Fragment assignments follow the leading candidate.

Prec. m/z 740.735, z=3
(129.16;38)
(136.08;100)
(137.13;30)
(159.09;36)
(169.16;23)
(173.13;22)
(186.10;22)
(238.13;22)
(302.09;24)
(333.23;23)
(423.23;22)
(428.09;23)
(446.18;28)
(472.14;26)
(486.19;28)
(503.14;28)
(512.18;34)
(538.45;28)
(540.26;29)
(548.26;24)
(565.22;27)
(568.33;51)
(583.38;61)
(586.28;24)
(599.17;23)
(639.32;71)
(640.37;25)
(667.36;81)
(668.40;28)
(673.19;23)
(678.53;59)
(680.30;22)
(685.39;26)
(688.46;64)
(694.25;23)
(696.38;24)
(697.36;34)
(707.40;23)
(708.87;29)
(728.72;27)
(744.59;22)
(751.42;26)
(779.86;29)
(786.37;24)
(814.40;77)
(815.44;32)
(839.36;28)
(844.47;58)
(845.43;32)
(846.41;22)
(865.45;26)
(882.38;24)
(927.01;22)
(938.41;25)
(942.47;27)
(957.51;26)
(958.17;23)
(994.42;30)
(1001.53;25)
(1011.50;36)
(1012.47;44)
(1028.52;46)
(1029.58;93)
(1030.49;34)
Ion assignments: 333.23 [y3 +SVK]; 446.18 [y4 +L]; 583.38 [y5 +H]; 697.36 [y6 +N]; 844.47 [y7 +F]; 957.51 [y8 +L]; 1028.52 [y9 +A]; 568.33 [b5]; 667.36 [b6 +V]; 814.40 [b7 +F]; 942.47 [b8 +Q]; 1029.58 [b9 +S]; 129.16 [a1 or y1-H2O]; 136.08 [immonium Y]; 668.40 [b6 isotope]; 815.44 [b7 isotope]; 845.43 [y7 isotope]; 1030.49 [b9 isotope]
Candidate peptides:
* RPVNTVFQSYALFNHLSVK 99%
Mods: none | Formula: C103H158N28O27 | Theoretical neutral mass: 2219.1851 Da | Backbone bonds with an ion: 12 of 18 | Neutral mass: 2219.183 Da

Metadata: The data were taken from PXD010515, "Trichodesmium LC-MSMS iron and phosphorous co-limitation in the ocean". Source species: Trichodesmium erythraeum IMS101. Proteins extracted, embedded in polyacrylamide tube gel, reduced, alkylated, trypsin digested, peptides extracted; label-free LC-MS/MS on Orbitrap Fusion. Conditions of this sample: strain: IMS101. Cleaved with trypsin. The instrument used was Orbitrap Fusion. Expect fragment mass errors of up to 0.5 m/z.